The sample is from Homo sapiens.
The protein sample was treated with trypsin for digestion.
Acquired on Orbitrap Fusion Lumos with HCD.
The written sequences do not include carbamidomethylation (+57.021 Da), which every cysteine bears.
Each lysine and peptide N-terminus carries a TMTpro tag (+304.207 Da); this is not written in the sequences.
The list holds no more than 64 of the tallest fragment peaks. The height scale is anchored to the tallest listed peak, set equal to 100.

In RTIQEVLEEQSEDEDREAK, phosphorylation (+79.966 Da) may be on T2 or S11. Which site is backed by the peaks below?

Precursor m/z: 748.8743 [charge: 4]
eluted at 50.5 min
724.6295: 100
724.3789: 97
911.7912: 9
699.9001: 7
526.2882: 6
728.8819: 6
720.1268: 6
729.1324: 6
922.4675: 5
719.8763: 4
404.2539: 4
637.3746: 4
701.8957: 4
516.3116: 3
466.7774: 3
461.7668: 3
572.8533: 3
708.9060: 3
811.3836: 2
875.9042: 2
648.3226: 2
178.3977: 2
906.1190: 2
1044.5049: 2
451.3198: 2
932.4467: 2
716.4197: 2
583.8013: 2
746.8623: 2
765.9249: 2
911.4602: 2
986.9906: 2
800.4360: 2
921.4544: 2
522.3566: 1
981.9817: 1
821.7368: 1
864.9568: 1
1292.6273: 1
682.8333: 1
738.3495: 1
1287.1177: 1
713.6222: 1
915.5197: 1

So it is S11: RTIQEVLEEQS(+79.97)EDEDREAK. Looking at b6++ at 516.3116, b8++ at 637.3746 and b9++ at 701.8957, the match is with S11, not with T2.

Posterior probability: 99%
What each peak is:
m/z 451.3198: y1
m/z 522.3566: y2
m/z 404.2539: y4++
m/z 461.7668: y5++
m/z 526.2882: y6++
m/z 583.8013: y7++
m/z 648.3226: y8++
m/z 466.7774: b5++
m/z 516.3116: b6++
m/z 572.8533: b7++
m/z 637.3746: b8++
m/z 701.8957: b9++
m/z 765.9249: b10++
m/z 682.8333: y9-H3PO4++
m/z 746.8623: y10-H3PO4++
m/z 811.3836: y11-H3PO4++
m/z 875.9042: y12-H3PO4++
m/z 932.4467: y13-H3PO4++
m/z 981.9817: y14-H3PO4++
m/z 915.5197: b5-NH3
m/z 800.4360: b11-H3PO4++
m/z 864.9568: b12-H3PO4++
m/z 922.4675: b13-H3PO4++
m/z 986.9906: b14-H3PO4++
m/z 1044.5049: b15-H3PO4++
m/z 724.3789: p-H3PO4++++
m/z 724.6295: p-H3PO4++++ isotope